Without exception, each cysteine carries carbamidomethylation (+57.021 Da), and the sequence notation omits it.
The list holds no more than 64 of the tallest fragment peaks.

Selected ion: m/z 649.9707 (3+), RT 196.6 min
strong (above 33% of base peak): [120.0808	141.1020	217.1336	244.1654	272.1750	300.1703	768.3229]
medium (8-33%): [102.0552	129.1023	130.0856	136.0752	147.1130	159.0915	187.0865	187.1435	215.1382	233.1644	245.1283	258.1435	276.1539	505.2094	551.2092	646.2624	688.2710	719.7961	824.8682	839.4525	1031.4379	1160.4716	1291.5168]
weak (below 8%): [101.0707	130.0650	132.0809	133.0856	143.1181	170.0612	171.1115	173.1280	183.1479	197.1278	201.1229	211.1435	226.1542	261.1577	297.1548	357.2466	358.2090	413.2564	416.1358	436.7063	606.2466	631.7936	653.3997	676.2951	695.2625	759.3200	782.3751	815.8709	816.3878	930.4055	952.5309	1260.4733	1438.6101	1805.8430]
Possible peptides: {"IWLPFMETELHCDEK": "almost certain, 99%"}
Error: -0.2 ppm
Explained intensity: 71%
Backbone bonds with an ion: 11 of 14
Source protein: Serine hydrolase RBBP9 (RBBP9, O75884)
Position in protein: 54-68
Order not fixed by the main ion series: I1-W2, E9-L10, C12-D13
Ions assigned: 102.0552: immonium E, 120.0808: immonium F, 129.1023: y1-H2O, 130.0650: y2-NH3(2+), 130.0856: y1-NH3, 147.1130: y1, 159.0915: immonium W, 183.1479: int. LP-CO, 187.0865: y3-H2O(2+), 211.1435: int. LP, 217.1336: int. PF-CO, 245.1283: int. PF, 258.1435: y2-H2O, 272.1750: a2, 276.1539: y2, 300.1703: b2, 358.2090: int. LPF, 413.2564: b3, 505.2094: int. PFME, 551.2092: y4, 646.2624: y10(2+), 688.2710: y5, 719.7961: y11(2+), 759.3200: y12-H2O(2+), 768.3229: y12(2+), 815.8709: y13-H2O(2+), 824.8682: y13(2+), 930.4055: y7, 1031.4379: y8, 1160.4716: y9, 1291.5168: y10, 1438.6101: y11

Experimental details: Sample from Homo sapiens. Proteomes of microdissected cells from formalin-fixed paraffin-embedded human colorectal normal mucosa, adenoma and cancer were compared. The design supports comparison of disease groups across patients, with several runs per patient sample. Dissociation method: HCD.